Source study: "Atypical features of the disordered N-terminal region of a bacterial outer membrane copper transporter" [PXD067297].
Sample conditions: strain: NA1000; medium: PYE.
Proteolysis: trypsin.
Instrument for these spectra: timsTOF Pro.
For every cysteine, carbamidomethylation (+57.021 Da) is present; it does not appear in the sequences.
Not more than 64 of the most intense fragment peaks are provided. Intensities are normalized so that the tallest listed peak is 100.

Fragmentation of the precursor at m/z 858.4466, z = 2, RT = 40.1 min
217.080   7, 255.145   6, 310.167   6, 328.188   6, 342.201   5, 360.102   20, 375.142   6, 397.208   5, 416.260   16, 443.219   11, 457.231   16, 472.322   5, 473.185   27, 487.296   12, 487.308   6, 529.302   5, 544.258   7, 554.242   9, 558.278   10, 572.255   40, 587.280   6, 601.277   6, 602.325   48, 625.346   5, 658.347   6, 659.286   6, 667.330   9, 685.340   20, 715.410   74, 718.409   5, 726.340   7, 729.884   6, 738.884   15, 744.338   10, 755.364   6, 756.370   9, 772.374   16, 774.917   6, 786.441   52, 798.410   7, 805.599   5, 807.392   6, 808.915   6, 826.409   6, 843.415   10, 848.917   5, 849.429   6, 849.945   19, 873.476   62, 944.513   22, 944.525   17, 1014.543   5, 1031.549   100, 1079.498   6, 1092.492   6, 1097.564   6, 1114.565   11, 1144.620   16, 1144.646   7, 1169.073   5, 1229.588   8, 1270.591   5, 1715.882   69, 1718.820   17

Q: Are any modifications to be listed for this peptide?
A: No, there is none to report.

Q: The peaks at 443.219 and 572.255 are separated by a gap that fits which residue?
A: The separation is 129.036, consistent with glutamate (E) at residue mass 129.043.

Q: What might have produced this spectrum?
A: VIDDELSASAIDAQLR
Chance of being right: 99%
Other possibilities: none

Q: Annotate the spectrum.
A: 328.188: b3, 360.102: int. DDE, 416.260: y3, 443.219: b4, 473.185: int. IDDE, 487.296: y4, 544.258: a5, 554.242: b5-H2O, 572.255: b5, 602.325: y5, 667.330: b6-H2O, 685.340: b6, 715.410: y6, 772.374: b7, 786.441: y7, 808.915: y15++, 843.415: b8, 849.429: precursor-H2O++, 849.945: precursor-NH3++, 873.476: y8, 944.513: y9, 1031.549: y10, 1114.565: b11, 1144.620: y11, 1229.588: b12, 1715.882: precursor

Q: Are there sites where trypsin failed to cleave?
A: There are none.

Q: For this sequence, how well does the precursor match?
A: The calculated value is m/z 858.4441, and the resulting error is +2.9 ppm.

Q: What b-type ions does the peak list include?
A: b3, b4, b5, b6, b7, b8, b11 and b12.